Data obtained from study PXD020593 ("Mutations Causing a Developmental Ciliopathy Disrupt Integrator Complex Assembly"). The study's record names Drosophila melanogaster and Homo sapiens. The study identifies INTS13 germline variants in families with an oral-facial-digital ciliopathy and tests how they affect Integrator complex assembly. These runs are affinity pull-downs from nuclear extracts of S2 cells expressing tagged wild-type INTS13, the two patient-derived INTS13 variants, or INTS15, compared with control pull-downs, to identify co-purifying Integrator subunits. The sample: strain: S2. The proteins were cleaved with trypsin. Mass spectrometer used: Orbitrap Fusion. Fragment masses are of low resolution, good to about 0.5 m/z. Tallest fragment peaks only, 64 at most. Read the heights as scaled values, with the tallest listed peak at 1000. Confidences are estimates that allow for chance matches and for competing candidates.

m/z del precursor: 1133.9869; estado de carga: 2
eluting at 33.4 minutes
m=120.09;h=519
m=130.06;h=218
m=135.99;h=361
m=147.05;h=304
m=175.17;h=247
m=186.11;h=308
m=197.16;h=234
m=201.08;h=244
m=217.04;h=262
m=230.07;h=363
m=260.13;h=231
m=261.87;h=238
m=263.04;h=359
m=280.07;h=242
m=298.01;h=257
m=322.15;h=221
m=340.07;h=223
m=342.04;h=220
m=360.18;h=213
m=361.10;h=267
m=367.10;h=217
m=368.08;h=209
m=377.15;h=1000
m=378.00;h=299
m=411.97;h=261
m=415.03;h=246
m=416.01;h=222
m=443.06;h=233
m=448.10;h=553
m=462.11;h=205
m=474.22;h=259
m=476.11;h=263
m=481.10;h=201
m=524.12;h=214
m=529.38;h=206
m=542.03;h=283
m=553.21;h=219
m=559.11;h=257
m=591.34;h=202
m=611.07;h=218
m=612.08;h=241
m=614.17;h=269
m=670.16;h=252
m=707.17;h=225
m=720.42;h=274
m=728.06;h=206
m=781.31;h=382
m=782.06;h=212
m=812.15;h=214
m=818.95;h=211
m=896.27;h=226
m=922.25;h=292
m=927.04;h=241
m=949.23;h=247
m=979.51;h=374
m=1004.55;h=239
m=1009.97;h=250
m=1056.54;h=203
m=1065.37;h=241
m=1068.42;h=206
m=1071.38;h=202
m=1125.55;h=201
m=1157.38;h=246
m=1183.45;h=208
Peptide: FDNVTFNMDDATDC[Carbamidomethyl]FDVLK
Est. probability: 99%
Molecular formula: C98H143N23O35S2
Precursor error: +1.5 ppm
Cleavages seen: 10 of 18
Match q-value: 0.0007
Peaks accounted for: 130.06 -> y1-NH3, 147.05 -> y1, 260.13 -> y2, 263.04 -> b2, 377.15 -> b3, 378.00 -> b3 isotope, 448.10 -> a4, 474.22 -> y4, 476.11 -> b4, 559.11 -> b5-H2O, 707.17 -> b6-NH3, 781.31 -> y6, 896.27 -> y7, 1068.42 -> y9, 1183.45 -> y10